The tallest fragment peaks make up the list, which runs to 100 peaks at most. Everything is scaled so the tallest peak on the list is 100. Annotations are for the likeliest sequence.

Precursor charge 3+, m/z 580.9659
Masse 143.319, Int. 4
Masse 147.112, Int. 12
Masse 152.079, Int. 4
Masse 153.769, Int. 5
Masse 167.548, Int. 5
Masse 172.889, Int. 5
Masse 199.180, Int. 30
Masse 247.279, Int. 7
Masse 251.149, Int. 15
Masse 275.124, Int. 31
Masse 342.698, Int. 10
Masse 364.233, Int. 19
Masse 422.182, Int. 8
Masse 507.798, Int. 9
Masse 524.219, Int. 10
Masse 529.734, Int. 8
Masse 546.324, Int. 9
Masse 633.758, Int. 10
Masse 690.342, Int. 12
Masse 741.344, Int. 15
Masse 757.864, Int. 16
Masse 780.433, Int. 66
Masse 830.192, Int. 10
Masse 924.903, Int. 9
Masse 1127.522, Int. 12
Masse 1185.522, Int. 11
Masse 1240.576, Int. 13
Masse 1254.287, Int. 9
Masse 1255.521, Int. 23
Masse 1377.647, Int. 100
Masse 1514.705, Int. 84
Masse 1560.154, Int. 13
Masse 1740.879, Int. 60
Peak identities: 147.11 = y1, 199.18 = a2, 251.15 = b4++, 275.12 = HH internal, 364.23 = b3, 546.32 = y5, 741.34 = b13++, 757.86 = y13++, 780.43 = y7, 1127.52 = y10, 1240.58 = y11, 1377.65 = y12, 1514.71 = y13, 1740.88 = precursor
Best hit: IIHHLDECPHSQALK 0.99
Molecular formula: C76H121N23O22S; Monoisotopic mass: 1739.8777 Da; Error: -1.1 ppm; Bonds covered: 8 of 14; Organism: Homo sapiens

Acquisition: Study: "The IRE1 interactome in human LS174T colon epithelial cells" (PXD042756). The sample material stems from Homo sapiens. Protease for the digest: trypsin. Mass spectrometer: Q Exactive. Fragment m/z values are singly charged equivalents where a charge could be assigned, and as recorded otherwise.